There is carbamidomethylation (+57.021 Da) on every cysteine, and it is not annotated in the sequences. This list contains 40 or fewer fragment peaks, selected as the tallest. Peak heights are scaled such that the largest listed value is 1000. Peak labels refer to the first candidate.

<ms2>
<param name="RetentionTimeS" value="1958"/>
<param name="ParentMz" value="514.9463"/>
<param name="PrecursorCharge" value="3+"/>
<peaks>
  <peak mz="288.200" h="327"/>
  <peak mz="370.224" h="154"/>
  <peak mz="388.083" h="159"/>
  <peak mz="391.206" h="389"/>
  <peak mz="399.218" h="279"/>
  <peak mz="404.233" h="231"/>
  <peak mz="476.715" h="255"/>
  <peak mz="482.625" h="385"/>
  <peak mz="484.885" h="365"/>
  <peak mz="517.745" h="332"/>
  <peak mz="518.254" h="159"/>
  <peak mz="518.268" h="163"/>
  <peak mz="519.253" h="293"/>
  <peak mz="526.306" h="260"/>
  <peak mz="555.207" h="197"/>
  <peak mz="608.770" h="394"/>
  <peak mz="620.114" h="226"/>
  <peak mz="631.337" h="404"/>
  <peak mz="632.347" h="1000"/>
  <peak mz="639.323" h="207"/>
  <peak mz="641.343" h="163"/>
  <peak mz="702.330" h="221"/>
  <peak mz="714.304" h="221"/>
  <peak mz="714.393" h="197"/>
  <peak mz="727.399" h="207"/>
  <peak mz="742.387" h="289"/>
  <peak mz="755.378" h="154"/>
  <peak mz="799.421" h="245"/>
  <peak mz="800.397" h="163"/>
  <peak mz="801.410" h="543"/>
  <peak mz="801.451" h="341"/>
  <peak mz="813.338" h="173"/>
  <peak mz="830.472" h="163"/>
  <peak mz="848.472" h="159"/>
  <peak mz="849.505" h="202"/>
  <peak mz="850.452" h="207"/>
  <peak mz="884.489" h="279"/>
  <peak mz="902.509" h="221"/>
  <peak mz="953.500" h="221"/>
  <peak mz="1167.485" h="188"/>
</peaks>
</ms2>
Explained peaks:
288.200	y2+
518.254	y4+
631.337	y5+
801.451	y7+
902.509	y8+
641.343	b7+
742.387	b8+
799.421	b9+
727.399	y6-NH3+
884.489	y8-H2O+
391.206	b9-H2O++
714.393	a8+
Sequence: RPGSVGSTGLIDDLR, probability 90%
Molecular formula: C64H111N21O23
Mass error: +0.6 ppm
Explained intensity: 30%
Protein: Uncharacterized protein (CCNA_03773, A0A0H3CFW6)
Precursor neutral mass: 1541.817 Da
Stretches of unproven order: R1-S7, L14-R15

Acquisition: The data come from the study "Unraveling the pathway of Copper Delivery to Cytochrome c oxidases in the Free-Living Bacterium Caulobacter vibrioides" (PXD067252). This sample is of Caulobacter vibrioides NA1000 origin. Experimental condition: strain: NA1000; material: whole cells. Enzyme: trypsin. Measurements were performed with timsTOF Pro as the instrument.